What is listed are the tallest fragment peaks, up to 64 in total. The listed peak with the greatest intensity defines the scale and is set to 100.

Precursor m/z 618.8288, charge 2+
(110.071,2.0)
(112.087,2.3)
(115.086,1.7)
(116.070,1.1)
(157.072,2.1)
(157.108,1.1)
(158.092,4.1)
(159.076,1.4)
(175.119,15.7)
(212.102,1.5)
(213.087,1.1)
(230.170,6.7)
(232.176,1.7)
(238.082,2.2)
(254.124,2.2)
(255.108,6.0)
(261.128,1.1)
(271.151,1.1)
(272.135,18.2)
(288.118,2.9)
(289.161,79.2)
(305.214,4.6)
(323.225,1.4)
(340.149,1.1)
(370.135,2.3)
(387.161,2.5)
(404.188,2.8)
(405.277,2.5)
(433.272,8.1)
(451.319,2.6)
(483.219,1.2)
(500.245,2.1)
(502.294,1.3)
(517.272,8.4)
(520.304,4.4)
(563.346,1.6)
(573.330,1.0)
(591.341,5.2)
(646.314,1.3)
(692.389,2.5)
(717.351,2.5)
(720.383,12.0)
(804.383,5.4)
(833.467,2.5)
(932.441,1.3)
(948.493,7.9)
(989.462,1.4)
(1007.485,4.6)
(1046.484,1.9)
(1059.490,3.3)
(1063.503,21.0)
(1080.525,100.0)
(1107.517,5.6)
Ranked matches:
1. [+304.2071]-QSAELDNR: 99%
Molecular formula: C44[13C]7H86N14[15N]2O19 | Calculated mass: 1235.6431 Da | Explained intensity: 54% | Backbone bonds with an ion: 7 of 7 | Measured neutral mass: 1235.643 Da
Marked peaks: imm R-NH3 at 112.087 | y1-H2O+ at 157.108 | y1-NH3+ at 158.092 | int. SA at 159.076 | y1+ at 175.119 | y2-H2O+ at 271.151 | y2-NH3+ at 272.135 | int. SAE at 288.118 | y2+ at 289.161 | whole tag at 305.214 | y3-NH3+ at 387.161 | y3+ at 404.188 | a1+ at 405.277 | b1+ at 433.272 | y4-NH3+ at 500.245 | b2-H2O+ at 502.294 | y4+ at 517.272 | b2+ at 520.304 | a3+ at 563.346 | b3-H2O+ at 573.330 | b3+ at 591.341 | y5+ at 646.314 | a4+ at 692.389 | y6+ at 717.351 | b4+ at 720.383 | y7+ at 804.383 | b5+ at 833.467 | b6+ at 948.493

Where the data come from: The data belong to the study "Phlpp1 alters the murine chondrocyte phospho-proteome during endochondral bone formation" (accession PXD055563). Sample organism: Mus musculus. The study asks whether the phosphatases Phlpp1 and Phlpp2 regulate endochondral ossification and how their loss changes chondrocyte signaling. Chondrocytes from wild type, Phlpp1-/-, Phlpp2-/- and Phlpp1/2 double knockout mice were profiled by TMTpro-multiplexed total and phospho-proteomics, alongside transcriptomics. The digesting enzyme was trypsin. Instrument | Orbitrap Fusion Lumos.